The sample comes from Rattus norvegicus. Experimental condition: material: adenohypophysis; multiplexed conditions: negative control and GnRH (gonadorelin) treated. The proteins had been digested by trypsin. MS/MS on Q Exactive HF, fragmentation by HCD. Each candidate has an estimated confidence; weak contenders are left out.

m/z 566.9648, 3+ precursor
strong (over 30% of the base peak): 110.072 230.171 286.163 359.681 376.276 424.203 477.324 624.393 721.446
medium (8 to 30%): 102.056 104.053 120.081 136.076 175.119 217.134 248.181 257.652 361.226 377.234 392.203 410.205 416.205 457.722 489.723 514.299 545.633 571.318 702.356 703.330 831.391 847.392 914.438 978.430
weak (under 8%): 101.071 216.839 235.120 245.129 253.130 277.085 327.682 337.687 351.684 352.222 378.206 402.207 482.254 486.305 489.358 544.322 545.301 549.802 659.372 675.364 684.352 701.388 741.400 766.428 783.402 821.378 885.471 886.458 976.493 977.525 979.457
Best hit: (tmt)-FHGMEM(ox)PFTK(tmt)
Confidence in the match: medium
Alternatives: (tmt)-FHGM(ox)EMPFTK(tmt) (very low)
Positional isomers that this scan does not fully resolve.
Protein's organism: Rattus norvegicus; Measured neutral mass: 1697.873 Da
Peak identities (best match): 376.276 is y1, 477.324 is y2, 624.393 is y3, 721.446 is y4, 361.226 is y4(2+), 377.234 is b1, 514.299 is b2, 257.652 is b2(2+), 571.318 is b3, 286.163 is b3(2+), 702.356 is b4, 351.684 is b4(2+), 416.205 is b5(2+), 978.430 is b6, 489.723 is b6(2+), 352.222 is y4-18(2+), 684.352 is b4-18, 914.438 is b6-64, 486.305 is a2, 545.633 is precursor-64(3+), 217.134 is internal PF-28, 245.129 is internal PF, 277.085 is internal EM(ox), 102.056 is E immonium, 104.053 is M immonium, 110.072 is H immonium, 120.081 is F immonium, 230.171 is tag ion